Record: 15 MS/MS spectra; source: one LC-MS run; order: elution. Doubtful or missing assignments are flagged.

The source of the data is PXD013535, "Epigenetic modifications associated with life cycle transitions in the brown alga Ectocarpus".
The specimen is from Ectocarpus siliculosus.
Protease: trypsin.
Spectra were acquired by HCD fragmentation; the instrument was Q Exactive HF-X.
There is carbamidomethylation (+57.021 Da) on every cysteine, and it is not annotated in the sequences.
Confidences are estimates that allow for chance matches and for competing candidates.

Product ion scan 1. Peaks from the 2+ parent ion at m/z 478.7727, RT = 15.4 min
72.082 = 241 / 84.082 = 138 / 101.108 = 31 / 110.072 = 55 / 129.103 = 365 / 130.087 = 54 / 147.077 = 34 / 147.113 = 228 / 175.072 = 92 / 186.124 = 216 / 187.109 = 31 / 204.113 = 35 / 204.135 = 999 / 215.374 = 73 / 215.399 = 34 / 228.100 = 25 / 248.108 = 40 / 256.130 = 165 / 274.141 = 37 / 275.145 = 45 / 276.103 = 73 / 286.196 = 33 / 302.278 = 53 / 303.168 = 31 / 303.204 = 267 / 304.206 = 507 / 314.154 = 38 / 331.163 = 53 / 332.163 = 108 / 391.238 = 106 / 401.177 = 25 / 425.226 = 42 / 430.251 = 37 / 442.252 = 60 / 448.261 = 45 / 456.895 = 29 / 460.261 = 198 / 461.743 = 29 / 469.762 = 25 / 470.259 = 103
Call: unidentified

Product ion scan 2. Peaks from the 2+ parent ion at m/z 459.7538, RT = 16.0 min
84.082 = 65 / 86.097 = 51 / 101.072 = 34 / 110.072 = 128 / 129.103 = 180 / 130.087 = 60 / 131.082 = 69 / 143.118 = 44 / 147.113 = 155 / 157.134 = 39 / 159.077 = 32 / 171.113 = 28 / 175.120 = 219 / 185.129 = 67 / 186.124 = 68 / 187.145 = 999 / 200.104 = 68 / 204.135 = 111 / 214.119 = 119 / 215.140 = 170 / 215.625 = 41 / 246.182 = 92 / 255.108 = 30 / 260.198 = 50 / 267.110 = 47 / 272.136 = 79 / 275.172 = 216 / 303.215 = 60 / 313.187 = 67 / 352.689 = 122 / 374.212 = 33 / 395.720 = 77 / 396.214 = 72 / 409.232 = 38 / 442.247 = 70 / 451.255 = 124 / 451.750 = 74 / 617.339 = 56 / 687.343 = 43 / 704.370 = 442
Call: TISNAEKR
How sure: fairly confident, 85%
Precursor error: +0.0 ppm
Explained intensity: 50%
Ions assigned: 84.082 [immonium K-NH3], 86.097 [immonium L/I], 175.120 [y1], 187.145 [a2], 215.140 [b2], 303.215 [y2], 352.689 [y6++], 409.232 [y7++], 617.339 [y5], 687.343 [y6-NH3], 704.370 [y6]

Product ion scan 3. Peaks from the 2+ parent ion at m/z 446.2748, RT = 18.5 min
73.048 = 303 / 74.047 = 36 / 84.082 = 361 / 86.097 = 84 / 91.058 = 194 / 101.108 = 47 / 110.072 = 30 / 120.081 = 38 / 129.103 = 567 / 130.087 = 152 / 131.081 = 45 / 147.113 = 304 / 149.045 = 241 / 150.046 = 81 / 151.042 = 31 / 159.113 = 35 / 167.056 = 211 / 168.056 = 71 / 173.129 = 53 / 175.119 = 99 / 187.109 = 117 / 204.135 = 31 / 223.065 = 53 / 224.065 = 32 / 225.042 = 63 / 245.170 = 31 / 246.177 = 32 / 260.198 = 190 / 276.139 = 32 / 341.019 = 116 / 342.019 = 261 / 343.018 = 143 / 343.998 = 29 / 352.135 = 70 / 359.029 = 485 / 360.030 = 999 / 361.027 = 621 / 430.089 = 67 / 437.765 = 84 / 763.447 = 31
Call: no confident match

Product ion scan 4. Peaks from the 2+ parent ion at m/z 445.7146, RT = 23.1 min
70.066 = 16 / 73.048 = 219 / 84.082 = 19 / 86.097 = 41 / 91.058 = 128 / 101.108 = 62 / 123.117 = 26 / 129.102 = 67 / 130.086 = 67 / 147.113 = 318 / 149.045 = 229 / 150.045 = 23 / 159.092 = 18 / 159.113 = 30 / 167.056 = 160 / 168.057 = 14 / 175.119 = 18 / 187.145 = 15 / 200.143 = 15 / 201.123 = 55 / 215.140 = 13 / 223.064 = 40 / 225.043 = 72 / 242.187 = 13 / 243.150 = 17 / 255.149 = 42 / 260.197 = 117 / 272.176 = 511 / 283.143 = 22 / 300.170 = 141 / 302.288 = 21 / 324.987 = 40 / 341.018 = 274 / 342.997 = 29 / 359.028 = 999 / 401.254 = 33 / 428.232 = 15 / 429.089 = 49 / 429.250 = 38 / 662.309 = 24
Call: no reliable match

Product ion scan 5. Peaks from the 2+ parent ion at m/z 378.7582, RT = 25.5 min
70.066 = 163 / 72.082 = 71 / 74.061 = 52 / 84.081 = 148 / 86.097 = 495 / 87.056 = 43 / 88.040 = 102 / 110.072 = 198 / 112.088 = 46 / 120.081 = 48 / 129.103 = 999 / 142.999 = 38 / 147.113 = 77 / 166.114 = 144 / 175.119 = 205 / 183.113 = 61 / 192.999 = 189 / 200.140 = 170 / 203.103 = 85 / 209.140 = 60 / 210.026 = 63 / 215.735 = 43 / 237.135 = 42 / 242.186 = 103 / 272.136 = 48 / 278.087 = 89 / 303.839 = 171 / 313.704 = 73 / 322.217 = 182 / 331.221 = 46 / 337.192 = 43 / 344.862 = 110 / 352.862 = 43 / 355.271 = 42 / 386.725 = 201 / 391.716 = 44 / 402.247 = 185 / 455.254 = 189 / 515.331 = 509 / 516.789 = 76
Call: not identified

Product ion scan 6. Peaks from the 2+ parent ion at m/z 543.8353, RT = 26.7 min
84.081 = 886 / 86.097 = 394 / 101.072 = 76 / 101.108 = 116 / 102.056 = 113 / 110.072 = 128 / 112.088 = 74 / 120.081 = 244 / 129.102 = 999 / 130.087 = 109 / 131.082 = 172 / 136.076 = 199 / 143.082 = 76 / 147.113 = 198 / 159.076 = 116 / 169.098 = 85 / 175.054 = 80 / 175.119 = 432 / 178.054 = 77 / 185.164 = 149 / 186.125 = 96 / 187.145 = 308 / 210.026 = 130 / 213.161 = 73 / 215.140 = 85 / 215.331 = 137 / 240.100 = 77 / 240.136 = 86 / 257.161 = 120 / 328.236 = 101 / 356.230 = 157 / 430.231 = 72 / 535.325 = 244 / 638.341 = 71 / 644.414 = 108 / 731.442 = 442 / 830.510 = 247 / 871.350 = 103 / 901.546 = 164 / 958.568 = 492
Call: KGK[Methyl]NVEAAKK
How sure: tentative, 55%
Alternatives: KGKNVEAAK[Methyl]K, doubtful, 15%
The peaks do not settle the modification site.
Ions assigned (top candidate): 84.081 [immonium K-NH3], 101.108 [a1], 102.056 [immonium E], 129.102 [y1-H2O], 130.087 [y1-NH3], 147.113 [y1], 169.098 [b2-NH3], 186.125 [b2], 328.236 [b3], 535.325 [precursor-NH3++], 901.546 [y8], 958.568 [y9]

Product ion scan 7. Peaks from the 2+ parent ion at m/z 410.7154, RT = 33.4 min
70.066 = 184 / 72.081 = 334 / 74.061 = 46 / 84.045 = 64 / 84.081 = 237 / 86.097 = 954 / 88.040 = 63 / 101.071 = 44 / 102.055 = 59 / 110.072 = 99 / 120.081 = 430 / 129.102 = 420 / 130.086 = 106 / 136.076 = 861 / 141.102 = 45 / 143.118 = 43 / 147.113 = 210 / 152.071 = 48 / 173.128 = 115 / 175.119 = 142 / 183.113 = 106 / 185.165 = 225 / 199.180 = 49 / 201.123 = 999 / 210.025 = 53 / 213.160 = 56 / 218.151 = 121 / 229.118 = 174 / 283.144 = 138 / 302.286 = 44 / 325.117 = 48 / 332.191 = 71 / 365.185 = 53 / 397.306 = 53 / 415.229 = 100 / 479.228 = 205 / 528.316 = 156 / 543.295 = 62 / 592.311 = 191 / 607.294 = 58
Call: DLINM[Oxidation]AK
How sure: fairly confident, 90%
Precursor error: +0.3 ppm
Explained intensity: 53%
Ions assigned: 84.081 [immonium K-NH3], 86.097 [immonium L/I], 88.040 [a1], 129.102 [y1-H2O], 130.086 [y1-NH3], 147.113 [y1], 201.123 [a2], 218.151 [y2], 229.118 [b2], 365.185 [y3], 415.229 [y4-CH4SO], 479.228 [y4], 528.316 [y5-CH4SO], 592.311 [y5]

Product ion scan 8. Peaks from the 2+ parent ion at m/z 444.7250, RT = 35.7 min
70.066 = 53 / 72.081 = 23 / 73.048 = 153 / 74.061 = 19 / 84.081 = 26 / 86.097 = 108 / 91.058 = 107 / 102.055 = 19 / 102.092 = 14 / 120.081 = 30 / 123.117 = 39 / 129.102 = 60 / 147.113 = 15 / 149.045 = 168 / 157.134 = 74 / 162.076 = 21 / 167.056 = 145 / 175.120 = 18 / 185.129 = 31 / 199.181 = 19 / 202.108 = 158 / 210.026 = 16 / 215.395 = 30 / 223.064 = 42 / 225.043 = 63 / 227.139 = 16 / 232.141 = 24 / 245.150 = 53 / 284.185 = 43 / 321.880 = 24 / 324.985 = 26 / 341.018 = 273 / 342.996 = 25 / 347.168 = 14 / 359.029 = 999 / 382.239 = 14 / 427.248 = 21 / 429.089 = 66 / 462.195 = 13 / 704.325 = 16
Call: ILAEDDGR
How sure: leaning, 70%
Ions assigned: 86.097 [immonium L/I], 102.055 [immonium E], 175.120 [y1], 199.181 [a2], 232.141 [y2], 347.168 [y3], 462.195 [y4]

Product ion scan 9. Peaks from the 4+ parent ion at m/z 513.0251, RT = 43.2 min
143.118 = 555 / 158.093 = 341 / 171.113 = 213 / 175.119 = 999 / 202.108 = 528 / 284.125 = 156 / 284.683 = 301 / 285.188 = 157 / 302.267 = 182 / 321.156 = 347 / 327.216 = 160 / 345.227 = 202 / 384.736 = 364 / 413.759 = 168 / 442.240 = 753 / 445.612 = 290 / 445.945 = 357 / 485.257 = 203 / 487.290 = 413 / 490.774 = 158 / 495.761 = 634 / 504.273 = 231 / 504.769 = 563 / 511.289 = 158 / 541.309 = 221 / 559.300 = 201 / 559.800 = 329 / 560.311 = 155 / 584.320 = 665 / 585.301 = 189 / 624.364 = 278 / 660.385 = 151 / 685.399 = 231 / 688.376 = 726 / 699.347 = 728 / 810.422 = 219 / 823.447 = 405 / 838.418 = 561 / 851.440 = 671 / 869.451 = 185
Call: none found
Some peaks fit a peptide that may have been co-isolated: GLRDVFYR/2 at m/z 513.28, with 171.113 [b2], 175.119 [y1], 327.216 [b3], 442.240 [b4], 541.309 [b5], 584.320 [y4], 688.376 [b6], 699.347 [y5], 851.440 [b7]

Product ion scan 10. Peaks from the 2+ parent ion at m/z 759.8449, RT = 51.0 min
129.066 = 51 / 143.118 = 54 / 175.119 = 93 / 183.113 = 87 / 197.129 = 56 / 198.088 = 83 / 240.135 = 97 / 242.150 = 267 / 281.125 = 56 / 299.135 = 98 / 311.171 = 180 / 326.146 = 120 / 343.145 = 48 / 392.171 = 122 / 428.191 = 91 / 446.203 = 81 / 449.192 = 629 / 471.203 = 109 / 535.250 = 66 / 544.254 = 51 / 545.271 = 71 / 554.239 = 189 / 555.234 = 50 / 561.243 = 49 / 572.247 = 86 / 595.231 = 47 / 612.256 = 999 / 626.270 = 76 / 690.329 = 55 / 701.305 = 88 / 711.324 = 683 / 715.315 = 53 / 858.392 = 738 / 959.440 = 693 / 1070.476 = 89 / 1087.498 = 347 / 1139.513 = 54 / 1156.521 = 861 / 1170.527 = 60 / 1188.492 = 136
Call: no reliable match

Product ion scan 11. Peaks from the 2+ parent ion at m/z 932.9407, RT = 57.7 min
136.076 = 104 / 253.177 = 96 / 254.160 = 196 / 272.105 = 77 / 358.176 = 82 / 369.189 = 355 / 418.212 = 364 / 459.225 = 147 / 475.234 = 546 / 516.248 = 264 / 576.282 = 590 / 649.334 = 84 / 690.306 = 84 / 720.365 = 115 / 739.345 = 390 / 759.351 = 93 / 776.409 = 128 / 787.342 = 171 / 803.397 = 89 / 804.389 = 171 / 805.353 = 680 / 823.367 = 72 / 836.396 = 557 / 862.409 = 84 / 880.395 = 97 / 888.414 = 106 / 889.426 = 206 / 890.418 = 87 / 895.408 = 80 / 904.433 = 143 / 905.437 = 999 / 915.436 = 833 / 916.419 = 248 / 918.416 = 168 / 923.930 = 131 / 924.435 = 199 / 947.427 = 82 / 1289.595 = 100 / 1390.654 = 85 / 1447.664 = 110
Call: unidentified

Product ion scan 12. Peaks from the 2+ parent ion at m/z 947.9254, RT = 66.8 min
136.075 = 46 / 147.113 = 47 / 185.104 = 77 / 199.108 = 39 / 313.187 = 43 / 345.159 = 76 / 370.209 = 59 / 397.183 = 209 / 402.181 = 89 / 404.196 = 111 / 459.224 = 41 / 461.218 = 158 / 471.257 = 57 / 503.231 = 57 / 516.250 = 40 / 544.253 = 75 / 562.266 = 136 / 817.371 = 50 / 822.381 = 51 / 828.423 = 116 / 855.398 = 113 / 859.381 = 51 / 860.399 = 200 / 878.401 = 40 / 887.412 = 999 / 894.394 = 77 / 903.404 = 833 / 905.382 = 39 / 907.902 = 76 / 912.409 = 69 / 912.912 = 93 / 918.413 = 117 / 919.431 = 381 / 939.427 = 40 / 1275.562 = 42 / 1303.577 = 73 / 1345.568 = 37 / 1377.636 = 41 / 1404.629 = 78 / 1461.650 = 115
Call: no peptide assigned

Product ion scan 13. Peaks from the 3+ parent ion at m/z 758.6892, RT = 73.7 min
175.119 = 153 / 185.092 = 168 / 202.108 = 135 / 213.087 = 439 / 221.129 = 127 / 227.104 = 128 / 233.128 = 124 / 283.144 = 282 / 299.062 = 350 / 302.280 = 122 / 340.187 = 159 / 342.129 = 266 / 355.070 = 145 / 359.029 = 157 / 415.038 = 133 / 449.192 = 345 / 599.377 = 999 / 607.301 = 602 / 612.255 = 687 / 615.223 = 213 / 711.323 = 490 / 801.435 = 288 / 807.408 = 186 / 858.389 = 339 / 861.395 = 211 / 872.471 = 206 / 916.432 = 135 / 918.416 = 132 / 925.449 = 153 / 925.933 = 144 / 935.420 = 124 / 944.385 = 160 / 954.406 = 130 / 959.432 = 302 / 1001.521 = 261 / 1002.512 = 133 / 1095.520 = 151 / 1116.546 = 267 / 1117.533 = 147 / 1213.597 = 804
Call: FDNSYYATVPDEASDPELLK
How sure: fairly confident, 90%
Precursor error: +3.6 ppm
Explained intensity: 40%
Ions assigned: 340.187 [int. PEL], 342.129 [int. PDE], 599.377 [y5], 607.301 [y11++], 615.223 [int. PDEASD], 801.435 [y7], 872.471 [y8], 944.385 [b8-H2O], 1001.521 [y9], 1116.546 [y10], 1213.597 [y11]

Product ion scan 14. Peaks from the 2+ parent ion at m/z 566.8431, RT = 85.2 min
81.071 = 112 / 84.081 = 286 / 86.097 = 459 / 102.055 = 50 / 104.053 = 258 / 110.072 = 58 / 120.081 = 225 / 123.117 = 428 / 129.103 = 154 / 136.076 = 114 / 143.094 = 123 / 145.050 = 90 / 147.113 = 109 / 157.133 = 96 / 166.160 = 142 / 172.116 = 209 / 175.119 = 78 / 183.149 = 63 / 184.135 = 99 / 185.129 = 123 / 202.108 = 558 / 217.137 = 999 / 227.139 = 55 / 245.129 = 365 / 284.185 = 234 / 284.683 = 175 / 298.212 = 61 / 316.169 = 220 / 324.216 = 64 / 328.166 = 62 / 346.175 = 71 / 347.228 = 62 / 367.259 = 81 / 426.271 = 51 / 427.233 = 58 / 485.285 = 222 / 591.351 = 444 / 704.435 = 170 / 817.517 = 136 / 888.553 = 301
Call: no reliable match

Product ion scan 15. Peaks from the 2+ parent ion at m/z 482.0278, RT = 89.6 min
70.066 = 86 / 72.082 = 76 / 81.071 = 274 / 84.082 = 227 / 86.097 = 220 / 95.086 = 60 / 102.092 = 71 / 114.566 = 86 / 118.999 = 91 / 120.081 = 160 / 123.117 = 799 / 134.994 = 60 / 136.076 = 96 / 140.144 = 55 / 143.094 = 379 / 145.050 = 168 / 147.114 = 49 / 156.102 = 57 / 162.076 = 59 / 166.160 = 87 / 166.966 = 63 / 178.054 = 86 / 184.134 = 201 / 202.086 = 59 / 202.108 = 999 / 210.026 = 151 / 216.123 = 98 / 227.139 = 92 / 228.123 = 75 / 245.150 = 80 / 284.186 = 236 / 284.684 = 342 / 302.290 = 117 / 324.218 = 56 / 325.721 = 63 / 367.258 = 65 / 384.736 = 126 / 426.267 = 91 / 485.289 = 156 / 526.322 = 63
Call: unidentified